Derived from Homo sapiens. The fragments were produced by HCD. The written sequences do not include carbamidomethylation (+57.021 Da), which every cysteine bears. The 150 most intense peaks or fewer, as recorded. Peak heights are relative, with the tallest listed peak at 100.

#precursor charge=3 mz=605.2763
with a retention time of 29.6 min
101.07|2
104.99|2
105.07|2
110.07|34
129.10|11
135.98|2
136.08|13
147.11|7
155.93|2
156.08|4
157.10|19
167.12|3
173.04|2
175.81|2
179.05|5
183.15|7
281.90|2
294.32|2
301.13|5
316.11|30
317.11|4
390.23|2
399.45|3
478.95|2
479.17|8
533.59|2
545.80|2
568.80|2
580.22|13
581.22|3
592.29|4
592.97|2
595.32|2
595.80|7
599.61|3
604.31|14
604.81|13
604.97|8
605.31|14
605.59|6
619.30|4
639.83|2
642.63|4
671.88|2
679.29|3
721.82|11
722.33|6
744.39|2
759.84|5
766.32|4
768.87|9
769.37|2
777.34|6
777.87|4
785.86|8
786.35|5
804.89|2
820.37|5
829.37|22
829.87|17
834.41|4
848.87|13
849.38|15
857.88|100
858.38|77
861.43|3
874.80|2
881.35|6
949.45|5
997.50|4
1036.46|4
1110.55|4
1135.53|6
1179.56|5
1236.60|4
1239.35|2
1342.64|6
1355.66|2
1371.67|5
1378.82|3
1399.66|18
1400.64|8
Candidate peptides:
1. VGSQYRLEDSVTYHC [99%]
Elemental formula: C77H116N22O27S; Explained intensity: 64%; Bonds covered: 11 of 14; Protein match: Complement factor B (CFB, P00751); Location: 177-191; Taxon: Homo sapiens
Fragment annotation: imm Q (101.07), imm H (110.07), a2 (129.10), imm Y (136.08), b2 (157.10), y1 (179.05), internal YH (301.13), y2 (316.11), y2 isotope (317.11), y3 (479.17), y4 (580.22), y4 isotope (581.22), y5 (679.29), y11++ (721.82), y6 (766.32), y12-NH3++ (777.34), y12++ (785.86), y12++ isotope (786.35), y13-H2O++ (820.37), y13++ (829.37), y13++ isotope (829.87), y14-H2O++ (848.87), y14-H2O++ isotope (849.38), y14++ (857.88), y14++ isotope (858.38), y7 (881.35), b10 (1135.53)